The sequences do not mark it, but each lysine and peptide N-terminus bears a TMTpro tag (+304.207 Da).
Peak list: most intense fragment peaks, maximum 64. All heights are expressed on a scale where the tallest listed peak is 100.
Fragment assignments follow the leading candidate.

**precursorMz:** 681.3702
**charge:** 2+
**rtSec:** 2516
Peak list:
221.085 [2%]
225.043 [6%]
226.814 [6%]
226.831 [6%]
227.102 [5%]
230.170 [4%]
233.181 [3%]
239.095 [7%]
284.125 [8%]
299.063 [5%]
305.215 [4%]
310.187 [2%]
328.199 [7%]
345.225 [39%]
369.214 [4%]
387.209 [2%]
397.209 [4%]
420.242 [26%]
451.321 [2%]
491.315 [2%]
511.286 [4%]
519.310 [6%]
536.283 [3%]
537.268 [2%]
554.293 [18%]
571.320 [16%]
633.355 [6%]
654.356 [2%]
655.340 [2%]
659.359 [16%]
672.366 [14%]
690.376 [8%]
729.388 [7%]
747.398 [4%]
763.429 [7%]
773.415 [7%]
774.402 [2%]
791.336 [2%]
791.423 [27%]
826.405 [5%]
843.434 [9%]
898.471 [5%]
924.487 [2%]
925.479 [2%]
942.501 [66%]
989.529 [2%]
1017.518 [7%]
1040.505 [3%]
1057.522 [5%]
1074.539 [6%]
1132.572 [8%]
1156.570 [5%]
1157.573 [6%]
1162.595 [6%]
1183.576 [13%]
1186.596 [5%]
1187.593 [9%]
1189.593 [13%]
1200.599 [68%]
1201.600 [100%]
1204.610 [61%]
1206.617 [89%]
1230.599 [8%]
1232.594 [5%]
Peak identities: 345.225: y3 +GLR; 571.320: y5 +PE; 672.366: y6 +T; 729.388: y7 +G; 843.434: y8 +N; 942.501: y9 +V; 420.242: b1 +D; 519.310: b2 +V; 633.355: b3 +N; 690.376: b4 +G; 791.423: b5 +T; 1017.518: b7 +PE; 1074.539: b8 +G; 328.199: y3-NH3; 554.293: y5-NH3; 654.356: y6-H2O; 655.340: y6-NH3; 826.405: y8-NH3; 924.487: y9-H2O; 925.479: y9-NH3; 773.415: b5-H2O; 774.402: b5-NH3; 1057.522: b8-NH3; 491.315: a2; 763.429: a5; 989.529: a7; 284.125: int(PEG); 397.209: int(PEGL); 305.215: intact tag
Hits:
1) DVNGTPEGLR (confidence 99%)
Formula: C51[13C]7H97N15[15N]2O20
Monoisotopic mass: 1360.7271 Da
Precursor error: -0.9 ppm
Bonds covered: 7 of 9
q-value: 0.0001
Neutral mass: 1360.726 Da
Stretches of unproven order: P6-E7, L9-R10

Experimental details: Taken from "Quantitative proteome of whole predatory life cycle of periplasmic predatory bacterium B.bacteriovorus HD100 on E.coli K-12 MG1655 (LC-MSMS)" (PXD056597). The sample analysed here came from Bdellovibrio bacteriovorus HD100. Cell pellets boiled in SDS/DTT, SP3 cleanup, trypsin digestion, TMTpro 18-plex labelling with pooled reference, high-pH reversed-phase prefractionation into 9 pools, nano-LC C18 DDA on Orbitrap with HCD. The sample: strain: HD100 and K-12 MG1655; material: cell pellet; genotype: wild type; medium: Ca/HEPES buffer. Proteins were digested with trypsin. Note that the instrument was Orbitrap Fusion Lumos.